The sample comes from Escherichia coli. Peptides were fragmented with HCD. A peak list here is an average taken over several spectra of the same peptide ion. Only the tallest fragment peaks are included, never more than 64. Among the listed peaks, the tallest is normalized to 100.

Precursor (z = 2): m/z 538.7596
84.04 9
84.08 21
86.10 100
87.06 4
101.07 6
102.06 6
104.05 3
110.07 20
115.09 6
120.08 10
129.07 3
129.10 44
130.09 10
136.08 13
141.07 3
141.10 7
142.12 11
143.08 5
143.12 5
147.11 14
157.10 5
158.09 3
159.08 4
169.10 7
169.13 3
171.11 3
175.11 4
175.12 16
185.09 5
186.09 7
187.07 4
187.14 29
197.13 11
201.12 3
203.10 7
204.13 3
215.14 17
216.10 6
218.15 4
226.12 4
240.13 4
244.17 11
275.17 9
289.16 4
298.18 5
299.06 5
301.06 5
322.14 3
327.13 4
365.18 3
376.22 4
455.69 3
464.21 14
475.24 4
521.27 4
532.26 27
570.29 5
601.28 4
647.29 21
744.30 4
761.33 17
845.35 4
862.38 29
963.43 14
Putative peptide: ITTNN(deam)GWNR (99%)
Mods: deamidation on N5 | Cleavages seen: 8 of 8 | From protein: Cell division protein FtsN (ftsN, P29131) | Taxon: Escherichia coli
Ion assignments:
| m/z | ion |
|---|---|
| 86.10 | imm(L/I) |
| 87.06 | imm(N) |
| 158.09 | y1-NH3 |
| 175.11 | internal TT-CO |
| 175.12 | y1 |
| 185.09 | internal TT-H2O |
| 187.14 | a2 |
| 197.13 | b2-H2O |
| 203.10 | internal TT |
| 215.14 | b2 |
| 216.10 | internal TN |
| 289.16 | y2 |
| 298.18 | b3-H2O |
| 475.24 | y3 |
| 532.26 | y4 |
| 647.29 | y5 |
| 744.30 | y6-NH3 |
| 761.33 | y6 |
| 845.35 | y7-NH3 |
| 862.38 | y7 |
| 963.43 | y8 |